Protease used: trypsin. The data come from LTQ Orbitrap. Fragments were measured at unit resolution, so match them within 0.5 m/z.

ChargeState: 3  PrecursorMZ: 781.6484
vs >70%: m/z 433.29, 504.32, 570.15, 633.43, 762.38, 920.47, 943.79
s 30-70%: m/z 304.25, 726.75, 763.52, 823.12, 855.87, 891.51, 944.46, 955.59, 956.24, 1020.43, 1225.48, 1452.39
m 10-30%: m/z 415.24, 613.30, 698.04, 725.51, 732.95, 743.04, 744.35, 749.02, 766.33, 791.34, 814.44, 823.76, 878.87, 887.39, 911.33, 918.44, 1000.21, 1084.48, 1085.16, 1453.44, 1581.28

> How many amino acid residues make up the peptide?
19 residues long.

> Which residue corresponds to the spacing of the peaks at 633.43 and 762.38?
The two peaks differ by 128.95; this matches glutamate (E), residue mass 129.04.

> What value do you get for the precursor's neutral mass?
2341.923 Da [(m/z − 1.00728) × 3].

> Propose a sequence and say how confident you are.
(+42.01)-SLTLLQGYS(+79.97)S(+79.97)AEEEEAEER
Estimated confidence: 0.85
Close rivals: (+42.01)-SLTLLQGY(+79.97)S(+79.97)SAEEEEAEER (confidence 0.05); (+42.01)-SLTLLQGY(+79.97)SS(+79.97)AEEEEAEER (confidence 0.05)
Too few site-determining ions to place the modification firmly.

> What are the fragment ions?
ion	m/z
y4	504.32
b15 2+	920.47
y3	433.29
y5	633.43
y15 2+	943.79
y6	762.38
y8	1020.43
y13 2+	823.12
b16 2+	956.24
y7	891.51
b14 2+	855.87
b12 2+	726.75
y6 13C	763.52
b12	1452.39
y2	304.25
y14 2+	887.39
b18 2+	1085.16
y6-H2O	744.35
y3-H2O	415.24
b11-H3PO4 2+	613.30
parent-H3PO4 3+	749.02
b8	918.44
b13 2+	791.34
b15-H2O 2+	911.33
y13-H2O 2+	814.44
b12 13C	1453.44
y16 2+	1000.21

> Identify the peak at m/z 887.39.
The peak at m/z 887.39 comes from y14 2+, that is, the last 14 residues (QGYSSAEEEEAEER), charge 2+.